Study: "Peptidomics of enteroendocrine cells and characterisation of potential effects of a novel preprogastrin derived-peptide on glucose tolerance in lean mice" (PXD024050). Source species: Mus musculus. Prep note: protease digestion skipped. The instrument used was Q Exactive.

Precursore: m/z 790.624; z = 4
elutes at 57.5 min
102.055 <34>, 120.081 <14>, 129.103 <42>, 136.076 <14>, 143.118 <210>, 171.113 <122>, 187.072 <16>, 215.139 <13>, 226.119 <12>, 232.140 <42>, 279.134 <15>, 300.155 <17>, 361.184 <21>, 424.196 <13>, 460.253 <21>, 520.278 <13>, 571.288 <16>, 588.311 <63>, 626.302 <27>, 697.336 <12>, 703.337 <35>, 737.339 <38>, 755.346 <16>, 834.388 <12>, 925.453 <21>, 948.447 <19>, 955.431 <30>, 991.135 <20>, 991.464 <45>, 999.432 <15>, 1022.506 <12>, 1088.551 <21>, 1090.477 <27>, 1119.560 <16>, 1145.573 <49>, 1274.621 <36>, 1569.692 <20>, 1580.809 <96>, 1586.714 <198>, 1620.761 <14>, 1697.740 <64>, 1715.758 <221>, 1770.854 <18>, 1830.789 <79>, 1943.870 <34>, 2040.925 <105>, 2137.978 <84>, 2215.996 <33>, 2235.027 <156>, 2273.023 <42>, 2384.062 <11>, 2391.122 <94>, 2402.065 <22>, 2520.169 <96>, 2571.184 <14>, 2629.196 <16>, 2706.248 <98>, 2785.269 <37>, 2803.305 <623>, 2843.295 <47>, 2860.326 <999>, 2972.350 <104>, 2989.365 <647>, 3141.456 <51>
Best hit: FVLQNQYEPVQPHWFYC(+57.02)KEVEYKQ [45%]; or WKPSFSRTDWRLRTC(+57.02)C(+57.02)YRDLDQAAA [5%]
Different peptides fit this precursor.
Measured neutral mass: 3158.467 Da
Explained peaks (top candidate): 102.055 (immonium E), 120.081 (immonium F), 136.076 (immonium Y), 697.336 (y(10)^2), 1022.506 (b(8)), 1119.560 (b(9)), 1580.809 (b(13))